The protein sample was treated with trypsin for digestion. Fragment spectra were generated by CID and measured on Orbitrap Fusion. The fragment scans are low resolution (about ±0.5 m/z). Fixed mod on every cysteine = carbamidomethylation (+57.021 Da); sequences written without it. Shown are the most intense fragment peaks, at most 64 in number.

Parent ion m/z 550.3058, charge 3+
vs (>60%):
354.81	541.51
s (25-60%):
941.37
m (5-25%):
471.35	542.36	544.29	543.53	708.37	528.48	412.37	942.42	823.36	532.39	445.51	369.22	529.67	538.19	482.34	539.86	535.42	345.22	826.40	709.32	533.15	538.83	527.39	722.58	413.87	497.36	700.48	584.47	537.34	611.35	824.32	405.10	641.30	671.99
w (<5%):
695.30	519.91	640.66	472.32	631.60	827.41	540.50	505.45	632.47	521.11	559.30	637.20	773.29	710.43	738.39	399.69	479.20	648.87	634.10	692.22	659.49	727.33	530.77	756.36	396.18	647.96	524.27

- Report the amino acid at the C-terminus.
  R, arginine.

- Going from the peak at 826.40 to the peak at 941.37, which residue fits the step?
  They sit 114.97 apart, and that matches aspartate (D) (residue mass 115.03).

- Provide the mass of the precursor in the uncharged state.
  Take the m/z, subtract 1.00728, multiply what remains by 3, and you get 1647.896 Da.

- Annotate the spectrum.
  y3 +IAR(+10.01) = 369.22 | y4 +I = 482.34 | y5 +E = 611.35 | y6 +P = 708.37 | y6++ = 354.81 | y7 +D = 823.36 | y7++ = 412.37 | b6 = 727.33 | b7 +V = 826.40 | b8 +D = 941.37 | b8++ = 471.35 | parent-H2O+++ = 544.29 | y7 iso1 = 824.32 | b7 iso1 = 827.41 | b8 iso1 = 942.42

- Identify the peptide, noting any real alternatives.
  IK(+8.01)FDQSVDPEIIAR(+10.01)
Probability: 0.99
Competing matches: none close

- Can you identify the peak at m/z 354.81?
  At m/z 354.81: y6++, corresponding to the last 6 residues (PEIIAR), charge 2+.

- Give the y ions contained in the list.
  y3, y4, y5, y6 and y7.

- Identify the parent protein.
  ATP-dependent zinc metalloprotease YME1L1 (YME1L1, Q96TA2), residues 523 to 536.

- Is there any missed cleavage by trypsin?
  Zero missed sites.